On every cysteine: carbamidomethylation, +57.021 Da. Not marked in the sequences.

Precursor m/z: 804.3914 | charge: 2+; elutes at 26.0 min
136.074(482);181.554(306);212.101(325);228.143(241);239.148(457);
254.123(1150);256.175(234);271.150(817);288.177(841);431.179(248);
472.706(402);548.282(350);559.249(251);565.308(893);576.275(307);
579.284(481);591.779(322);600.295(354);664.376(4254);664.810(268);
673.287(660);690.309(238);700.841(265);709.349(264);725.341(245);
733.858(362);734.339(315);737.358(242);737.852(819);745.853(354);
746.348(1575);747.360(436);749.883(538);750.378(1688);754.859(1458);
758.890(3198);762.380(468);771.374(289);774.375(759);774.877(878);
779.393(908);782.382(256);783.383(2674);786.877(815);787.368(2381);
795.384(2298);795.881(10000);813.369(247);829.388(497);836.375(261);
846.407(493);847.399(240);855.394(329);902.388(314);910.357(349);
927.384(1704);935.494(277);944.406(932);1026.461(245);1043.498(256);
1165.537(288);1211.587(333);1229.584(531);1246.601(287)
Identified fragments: 565.308 [y4] | 664.376 [y5] | 779.393 [y6] | 935.494 [y7] | 747.360 [y11²⁺] | 271.150 [b2] | 431.179 [b3] | 559.249 [b4] | 673.287 [b5] | 829.388 [b6] | 944.406 [b7] | 472.706 [b7²⁺] | 1043.498 [b8] | 600.295 [b9²⁺] | 745.853 [b11²⁺] | 548.282 [y4-NH3] | 762.380 [y6-NH3] | 254.123 [b2-NH3] | 927.384 [b7-NH3] | 1026.461 [b8-NH3] | 591.779 [b9-NH3²⁺] | 795.384 [p-H2O²⁺] | 795.881 [p-NH3²⁺] | 256.175 [internal VR] | 136.074 [immonium Y]
Sequence: NRCQNRDVRQYV
Posterior probability: 99%
Elemental formula: C64H106N26O21S | Precursor mass error: -4.0 ppm | Species: Homo sapiens | Order not fixed by the main ion series: Q10-Y11

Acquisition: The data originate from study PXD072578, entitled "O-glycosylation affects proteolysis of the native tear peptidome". The material is from Homo sapiens. Sample details: material: tear fluid; extract: endogenous peptides (10 kDa filtrate). Measurement was carried out with no protease digestion. Run on Orbitrap Eclipse, fragmented with HCD.